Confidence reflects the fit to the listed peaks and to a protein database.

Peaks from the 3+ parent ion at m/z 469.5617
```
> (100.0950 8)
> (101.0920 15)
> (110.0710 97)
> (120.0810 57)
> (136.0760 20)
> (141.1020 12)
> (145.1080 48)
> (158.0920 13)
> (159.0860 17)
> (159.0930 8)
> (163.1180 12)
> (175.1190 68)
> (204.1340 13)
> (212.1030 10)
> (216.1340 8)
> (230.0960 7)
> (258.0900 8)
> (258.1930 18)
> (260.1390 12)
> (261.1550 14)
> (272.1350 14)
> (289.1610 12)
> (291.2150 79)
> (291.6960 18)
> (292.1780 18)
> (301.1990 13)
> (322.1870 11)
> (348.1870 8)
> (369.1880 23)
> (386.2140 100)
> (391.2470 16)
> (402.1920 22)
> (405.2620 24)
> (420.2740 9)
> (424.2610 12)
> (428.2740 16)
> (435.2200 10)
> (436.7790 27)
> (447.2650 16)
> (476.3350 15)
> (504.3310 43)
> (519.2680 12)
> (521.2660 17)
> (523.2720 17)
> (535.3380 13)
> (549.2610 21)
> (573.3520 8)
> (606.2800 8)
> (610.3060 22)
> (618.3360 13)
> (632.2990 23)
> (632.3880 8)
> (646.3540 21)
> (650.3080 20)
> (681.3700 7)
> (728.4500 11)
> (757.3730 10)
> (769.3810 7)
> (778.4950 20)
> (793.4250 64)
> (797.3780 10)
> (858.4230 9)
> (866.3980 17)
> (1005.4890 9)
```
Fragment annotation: [(175.1190, "y1 +R"), (289.1610, "y2 +N"), (386.2140, "y3 +P"), (523.2720, "y4 +H"), (610.3060, "y5 +S"), (757.3730, "y6 +F"), (858.4230, "y7 +T"), (1005.4890, "y8 +F"), (402.1920, "b2 +[+144.1021]-PC[+57.0215]"), (549.2610, "b3 +F"), (650.3080, "b4 +T"), (797.3780, "b5 +F"), (158.0920, "y1-NH3"), (272.1350, "y2-NH3"), (369.1880, "y3-NH3"), (632.2990, "b4-H2O"), (866.3980, "b6-H2O"), (521.2660, "a3"), (769.3810, "a5"), (212.1030, "int(PN)"), (110.0710, "H immonium"), (120.0810, "F immonium"), (145.1080, "tag ion")]
Hits: {"[+144.1021]-PC[+57.0215]FTFSHPNR": "very high, 99%"}
PTMs: an iTRAQ 4-plex tag on the N-terminus and carbamidomethylation on C2
Precursor mass error: -3.6 ppm
Cleavages seen: 8 of 9
Source protein: Protein arginine N-methyltransferase 5 (Prmt5, Q8CIG8)
Position in protein: 517-526
Species: Mus musculus
Order taken from the database: P1-C2

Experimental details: Species: Mus musculus. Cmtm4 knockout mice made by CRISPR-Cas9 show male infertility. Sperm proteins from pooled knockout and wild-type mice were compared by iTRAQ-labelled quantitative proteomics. Recorded for this sample: material: sperm; itraq mix: Cmtm4 knockout and wild type. Proteolytic enzyme: trypsin. Tandem mass spectra were obtained on Q Exactive.